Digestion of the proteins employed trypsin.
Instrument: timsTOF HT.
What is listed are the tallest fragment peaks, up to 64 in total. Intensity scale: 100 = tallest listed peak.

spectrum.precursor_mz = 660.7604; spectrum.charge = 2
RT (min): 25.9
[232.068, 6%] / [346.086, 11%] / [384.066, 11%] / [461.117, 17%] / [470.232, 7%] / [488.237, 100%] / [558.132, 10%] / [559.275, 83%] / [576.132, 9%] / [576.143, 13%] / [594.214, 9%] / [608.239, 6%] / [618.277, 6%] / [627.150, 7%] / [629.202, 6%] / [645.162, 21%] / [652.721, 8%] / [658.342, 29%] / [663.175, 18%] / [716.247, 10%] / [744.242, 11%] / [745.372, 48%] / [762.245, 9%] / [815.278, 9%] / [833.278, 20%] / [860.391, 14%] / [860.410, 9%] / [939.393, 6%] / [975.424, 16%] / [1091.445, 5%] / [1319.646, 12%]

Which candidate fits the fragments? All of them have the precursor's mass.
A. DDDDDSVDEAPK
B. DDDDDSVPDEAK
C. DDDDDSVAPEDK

Result: C, DDDDDSVAPEDK. Matches (b and y ions) = 10 for A, 10 for B and 12 for C.

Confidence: 99%
Annotation:
346.09 b3
461.12 b4
470.23 y4-H2O
488.24 y4
558.13 b5-H2O
559.28 y5
576.14 b5
645.16 b6-H2O
658.34 y6
663.18 b6
744.24 b7-H2O
745.37 y7
762.25 b7
815.28 b8-H2O
833.28 b8
860.39 y8
975.42 y9